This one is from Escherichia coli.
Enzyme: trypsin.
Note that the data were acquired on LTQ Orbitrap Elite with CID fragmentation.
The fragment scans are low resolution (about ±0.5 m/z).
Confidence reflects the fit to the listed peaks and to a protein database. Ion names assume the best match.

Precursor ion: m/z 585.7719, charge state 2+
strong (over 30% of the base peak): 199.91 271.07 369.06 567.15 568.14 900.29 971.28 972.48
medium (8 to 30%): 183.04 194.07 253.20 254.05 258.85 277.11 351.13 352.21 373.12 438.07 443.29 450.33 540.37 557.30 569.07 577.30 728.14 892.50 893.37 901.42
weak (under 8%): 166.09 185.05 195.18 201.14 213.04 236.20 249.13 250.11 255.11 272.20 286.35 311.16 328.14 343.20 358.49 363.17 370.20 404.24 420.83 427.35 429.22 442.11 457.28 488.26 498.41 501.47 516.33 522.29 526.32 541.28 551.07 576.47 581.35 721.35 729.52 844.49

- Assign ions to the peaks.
  250.11 y2 +CK, 363.17 y3 +L, 450.33 y4 +S, 581.35 y5 +M, 728.14 y6 +F, 900.29 y8 +GD, 971.28 y9 +A, 199.91 b2 +AQ, 271.07 b3 +A, 328.14 b4 +G, 443.29 b5 +D, 721.35 b7 +FM, 183.04 b2-NH3, 253.20 b3-H2O, 254.05 b3-NH3, 311.16 b4-NH3, 901.42 y8 iso1

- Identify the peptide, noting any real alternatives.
  AQAGDFMSLCK - confident, 99%

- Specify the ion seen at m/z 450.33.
  m/z 450.33 is due to y4, that is, the last 4 residues (SLCK), charge 1+.

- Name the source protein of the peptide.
  Uroporphyrinogen decarboxylase (hemE, Q8X6X5), residues 41 to 51.

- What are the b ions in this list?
  b2, b3, b4, b5 and b7.

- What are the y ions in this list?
  y2, y3, y4, y5, y6, y8 and y9.